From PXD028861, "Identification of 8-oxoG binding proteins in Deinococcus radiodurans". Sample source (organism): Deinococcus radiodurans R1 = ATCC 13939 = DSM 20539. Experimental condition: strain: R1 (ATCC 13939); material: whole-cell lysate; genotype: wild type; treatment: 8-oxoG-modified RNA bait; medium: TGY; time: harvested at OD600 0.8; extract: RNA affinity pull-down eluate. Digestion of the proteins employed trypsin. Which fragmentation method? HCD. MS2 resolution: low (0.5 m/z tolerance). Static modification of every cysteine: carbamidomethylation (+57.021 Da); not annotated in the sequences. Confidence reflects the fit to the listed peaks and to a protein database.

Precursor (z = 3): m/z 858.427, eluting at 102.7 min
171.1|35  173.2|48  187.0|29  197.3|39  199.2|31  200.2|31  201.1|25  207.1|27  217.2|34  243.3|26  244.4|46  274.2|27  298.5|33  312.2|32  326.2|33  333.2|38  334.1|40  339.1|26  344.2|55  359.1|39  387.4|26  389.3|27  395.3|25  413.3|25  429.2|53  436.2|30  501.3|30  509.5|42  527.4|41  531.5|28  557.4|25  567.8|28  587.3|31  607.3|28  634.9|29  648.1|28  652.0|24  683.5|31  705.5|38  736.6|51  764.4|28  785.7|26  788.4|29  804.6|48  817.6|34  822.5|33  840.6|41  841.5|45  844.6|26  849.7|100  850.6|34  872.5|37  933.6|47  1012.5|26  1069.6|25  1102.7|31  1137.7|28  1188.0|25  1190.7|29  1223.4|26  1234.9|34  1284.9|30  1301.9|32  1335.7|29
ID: VVTELFWPEHTGEDEVFGQVVR (confidence 99%)
Molecular formula: C118H173N29O36; Share of listed intensity explained: 20%; Bond coverage: 10 of 21; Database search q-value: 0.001; Precursor neutral mass: 2572.259 Da
Explained peaks: a2 = 171.1, b2 = 199.2, y2 = 274.2, b4 = 429.2, y4 = 501.3, y6 = 705.5, y7 = 804.6, y8 = 933.6, y19^2 = 1137.7, y20^2 = 1188.0, y11 = 1234.9, y12 = 1335.7